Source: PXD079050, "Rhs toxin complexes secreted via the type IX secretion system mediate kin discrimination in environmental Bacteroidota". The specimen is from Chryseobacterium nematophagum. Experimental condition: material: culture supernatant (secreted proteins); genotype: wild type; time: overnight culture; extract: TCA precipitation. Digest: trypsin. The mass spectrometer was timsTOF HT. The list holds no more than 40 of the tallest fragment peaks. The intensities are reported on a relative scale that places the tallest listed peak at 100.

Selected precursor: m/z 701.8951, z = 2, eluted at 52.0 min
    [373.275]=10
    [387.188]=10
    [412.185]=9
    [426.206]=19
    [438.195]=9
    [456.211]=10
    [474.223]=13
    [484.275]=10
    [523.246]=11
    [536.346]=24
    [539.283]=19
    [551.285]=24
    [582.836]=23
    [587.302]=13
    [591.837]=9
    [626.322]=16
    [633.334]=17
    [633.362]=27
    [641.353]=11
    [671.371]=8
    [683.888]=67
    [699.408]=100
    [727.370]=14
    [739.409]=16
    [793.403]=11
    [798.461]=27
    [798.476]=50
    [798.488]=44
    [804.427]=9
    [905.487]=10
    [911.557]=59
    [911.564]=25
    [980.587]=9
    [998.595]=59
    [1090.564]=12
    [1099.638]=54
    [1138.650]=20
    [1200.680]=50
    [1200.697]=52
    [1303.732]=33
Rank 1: TTTTSLVYYILK (prob. 0.99)
Modified residues: none
Theoretical neutral mass: 1401.7755 Da
Precursor mass error: +0.1 ppm
Share of listed intensity explained: 47%
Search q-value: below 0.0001
Protein's organism: Chryseobacterium nematophagum
Annotated peaks: 373.28 y_3 | 387.19 b_4-H2O | 474.22 b_5-H2O | 536.35 y_4 | 539.28 internal LVYY | 587.30 b_6-H2O | 591.84 y_10-H2O++ | 699.41 y_5 | 798.48 y_6 | 911.56 y_7 | 980.59 y_8-H2O | 998.60 y_8 | 1099.64 y_9 | 1200.68 y_10